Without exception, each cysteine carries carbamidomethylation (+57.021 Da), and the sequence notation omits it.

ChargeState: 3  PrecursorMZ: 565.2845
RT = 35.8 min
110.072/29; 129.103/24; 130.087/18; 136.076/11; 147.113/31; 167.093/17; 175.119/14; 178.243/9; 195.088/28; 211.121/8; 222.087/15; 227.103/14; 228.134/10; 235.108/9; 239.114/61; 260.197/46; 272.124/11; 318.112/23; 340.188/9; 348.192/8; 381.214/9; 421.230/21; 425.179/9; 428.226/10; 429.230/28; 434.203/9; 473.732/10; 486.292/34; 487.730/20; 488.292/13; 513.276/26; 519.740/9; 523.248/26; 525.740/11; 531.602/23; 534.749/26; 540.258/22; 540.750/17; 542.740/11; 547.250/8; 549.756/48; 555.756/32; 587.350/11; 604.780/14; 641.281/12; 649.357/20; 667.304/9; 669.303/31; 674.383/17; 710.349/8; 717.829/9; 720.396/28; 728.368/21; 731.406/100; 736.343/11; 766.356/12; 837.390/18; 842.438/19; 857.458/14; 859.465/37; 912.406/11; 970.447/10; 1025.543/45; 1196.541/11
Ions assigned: y1 147.113, y2 260.197, y4 486.292, y5 649.357, y6 720.396, y7 857.458, y7²⁺ 429.230, y9 1025.543, y9²⁺ 513.276, y13²⁺ 728.368, y14³⁺ 531.602, b2 239.114, b4 425.179, b6 669.303, b7 766.356, b8 837.390, b9²⁺ 487.730, b10²⁺ 523.248, b11²⁺ 604.780, b13²⁺ 717.829, y1-H2O 129.103, y1-NH3 130.087, a2 211.121, internal HG-CO 167.093, internal HG 195.088, internal PE 227.103, internal AY 235.108, internal GEM 318.112, internal PEL 340.188, internal PAHAY 540.258, immonium H 110.072, immonium Y 136.076
Hits:
1. THGEMLPAHAYPELK [0.99]
Molecular formula: C76H116N20O22S | Calculated mass: 1692.8294 Da | Mass error: +1.4 ppm | Intensity explained: 57% | Bonds covered: 11 of 14 | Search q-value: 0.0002 | Measured neutral mass: 1692.832 Da

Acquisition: This one is from Moorella thermoacetica ATCC 39073. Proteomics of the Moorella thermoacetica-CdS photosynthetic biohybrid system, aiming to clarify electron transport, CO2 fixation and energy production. Cleaved with trypsin. Tandem mass spectra were obtained on Orbitrap Fusion Lumos by means of HCD fragmentation.